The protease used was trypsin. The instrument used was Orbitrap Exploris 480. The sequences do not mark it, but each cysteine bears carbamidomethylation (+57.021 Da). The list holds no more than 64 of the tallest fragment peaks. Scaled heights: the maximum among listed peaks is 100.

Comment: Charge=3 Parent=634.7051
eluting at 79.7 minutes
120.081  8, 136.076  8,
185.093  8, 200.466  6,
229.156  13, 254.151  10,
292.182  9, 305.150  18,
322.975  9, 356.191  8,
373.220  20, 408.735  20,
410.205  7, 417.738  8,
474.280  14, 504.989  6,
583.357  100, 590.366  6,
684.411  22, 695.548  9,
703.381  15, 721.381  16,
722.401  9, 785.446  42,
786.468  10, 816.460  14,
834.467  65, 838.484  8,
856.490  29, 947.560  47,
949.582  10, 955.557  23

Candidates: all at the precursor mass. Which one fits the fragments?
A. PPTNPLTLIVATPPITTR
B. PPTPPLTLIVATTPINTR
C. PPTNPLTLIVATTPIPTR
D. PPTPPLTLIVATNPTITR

Option: C; peptide: PPTNPLTLIVATTPIPTR.

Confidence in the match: firm, 99%
Identified fragments: 292.182 -> y5(2+), 356.191 -> y3-NH3, 373.220 -> y3, 410.205 -> b4, 583.357 -> y5, 684.411 -> y6, 703.381 -> b7-H2O, 785.446 -> y7, 816.460 -> b8-H2O, 834.467 -> b8, 838.484 -> y8-H2O, 856.490 -> y8, 947.560 -> b9, 955.557 -> y9